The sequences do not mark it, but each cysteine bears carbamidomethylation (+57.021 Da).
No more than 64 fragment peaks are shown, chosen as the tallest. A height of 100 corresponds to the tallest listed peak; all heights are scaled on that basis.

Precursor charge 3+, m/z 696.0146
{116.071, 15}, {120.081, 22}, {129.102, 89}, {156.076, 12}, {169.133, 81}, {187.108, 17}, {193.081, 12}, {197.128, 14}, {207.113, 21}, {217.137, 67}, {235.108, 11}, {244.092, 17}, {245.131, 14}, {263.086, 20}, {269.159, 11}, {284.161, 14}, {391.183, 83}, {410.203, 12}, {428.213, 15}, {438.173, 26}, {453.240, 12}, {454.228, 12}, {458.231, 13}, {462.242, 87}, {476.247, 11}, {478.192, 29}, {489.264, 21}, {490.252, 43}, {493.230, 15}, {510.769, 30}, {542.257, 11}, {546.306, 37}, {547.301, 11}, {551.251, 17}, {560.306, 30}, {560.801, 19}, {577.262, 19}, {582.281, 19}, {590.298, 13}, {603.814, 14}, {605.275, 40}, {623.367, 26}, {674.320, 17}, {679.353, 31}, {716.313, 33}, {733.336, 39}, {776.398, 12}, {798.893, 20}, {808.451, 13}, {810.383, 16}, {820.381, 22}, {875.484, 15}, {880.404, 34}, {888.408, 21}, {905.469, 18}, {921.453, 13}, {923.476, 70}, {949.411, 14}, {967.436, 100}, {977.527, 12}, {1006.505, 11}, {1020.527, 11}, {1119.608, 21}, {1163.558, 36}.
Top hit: LMKIHGQDPVSFQDVKDE, probability 99%
Modified residues: none
Molecular formula: C91H144N24O30S
Precursor error: +0.9 ppm
Intensity explained: 68%
Precursor neutral mass: 2085.022 Da
Interpreted peaks:
* 263.09 = y2+ +DE
* 391.18 = y3+ +K
* 490.25 = y4+ +V
* 605.28 = y5+ +D
* 733.34 = y6+ +Q
* 880.40 = y7+ +F
* 967.44 = y8+ +S
* 1163.56 = y10+ +PV
* 582.28 = y10++
* 921.45 = y16++
* 245.13 = b2+ +LM
* 623.37 = b5+ +KIH
* 808.45 = b7+ +GQ
* 923.48 = b8+ +D
* 462.24 = b8++
* 1020.53 = b9+ +P
* 510.77 = b9++
* 1119.61 = b10+ +V
* 560.31 = b10++
* 603.81 = b11++ +S
* 798.89 = b14++ +FQD
* 716.31 = y6-NH3+
* 905.47 = b8-H2O+
* 453.24 = b8-H2O++
* 217.14 = a2+
* 169.13 = int PV-CO
* 187.11 = int VS
* 197.13 = int PV
* 207.11 = int SF-CO
* 235.11 = int SF
* 244.09 = int QD
* 284.16 = int PVS
* 438.17 = int HGQD
* 478.19 = int SFQD
* 120.08 = imm(F)

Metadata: Conditions of this sample: run type: standard. Ions fragmented via HCD. Origin: chemical peptide synthesis.